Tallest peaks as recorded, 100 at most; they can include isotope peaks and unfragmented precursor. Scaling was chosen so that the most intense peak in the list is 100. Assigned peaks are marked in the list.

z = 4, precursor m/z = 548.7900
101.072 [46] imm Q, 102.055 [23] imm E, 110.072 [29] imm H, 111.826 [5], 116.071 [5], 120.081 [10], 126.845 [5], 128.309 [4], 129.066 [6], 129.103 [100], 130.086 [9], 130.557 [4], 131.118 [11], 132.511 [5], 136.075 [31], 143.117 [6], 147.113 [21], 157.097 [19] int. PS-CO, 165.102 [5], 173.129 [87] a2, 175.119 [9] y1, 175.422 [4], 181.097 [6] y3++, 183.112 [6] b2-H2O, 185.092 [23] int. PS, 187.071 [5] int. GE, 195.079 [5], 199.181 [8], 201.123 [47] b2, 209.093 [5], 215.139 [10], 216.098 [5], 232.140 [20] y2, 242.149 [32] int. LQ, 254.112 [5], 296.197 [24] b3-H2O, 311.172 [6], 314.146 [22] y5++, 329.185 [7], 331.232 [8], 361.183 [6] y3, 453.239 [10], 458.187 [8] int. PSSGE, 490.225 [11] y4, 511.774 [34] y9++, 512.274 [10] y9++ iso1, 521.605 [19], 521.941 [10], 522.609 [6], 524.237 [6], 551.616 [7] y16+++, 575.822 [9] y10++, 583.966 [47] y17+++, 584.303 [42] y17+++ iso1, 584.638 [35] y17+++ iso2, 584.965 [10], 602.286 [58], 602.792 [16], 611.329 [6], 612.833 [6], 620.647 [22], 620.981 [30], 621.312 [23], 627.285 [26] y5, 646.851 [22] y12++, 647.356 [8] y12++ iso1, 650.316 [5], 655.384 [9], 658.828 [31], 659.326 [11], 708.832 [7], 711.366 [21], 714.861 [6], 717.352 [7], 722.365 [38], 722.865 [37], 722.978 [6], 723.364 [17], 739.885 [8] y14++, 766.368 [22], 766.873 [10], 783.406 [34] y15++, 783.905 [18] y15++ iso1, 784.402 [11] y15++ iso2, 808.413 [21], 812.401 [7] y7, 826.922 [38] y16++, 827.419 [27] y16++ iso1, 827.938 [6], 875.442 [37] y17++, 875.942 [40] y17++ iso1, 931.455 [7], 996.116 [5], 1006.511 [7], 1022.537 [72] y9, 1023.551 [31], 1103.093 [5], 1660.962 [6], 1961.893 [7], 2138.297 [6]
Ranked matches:
1. LSLQPSSGEAAKPLGKHEEGR via the M+1 peak - 0.65
2. LSLQ(deam)PSSGEAAKPLGKHEEGR - 0.25
Either deamidation, or the instrument picked a heavier isotope.
From protein: Pro-interleukin-16 (IL16, Q14005)
Observed mass: 2191.131 Da (M+1 peak)

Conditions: Source species: Homo sapiens. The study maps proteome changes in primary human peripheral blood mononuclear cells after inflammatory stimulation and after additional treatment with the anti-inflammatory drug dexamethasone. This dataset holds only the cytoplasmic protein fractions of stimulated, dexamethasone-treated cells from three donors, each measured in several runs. Digest: trypsin. These are HCD spectra.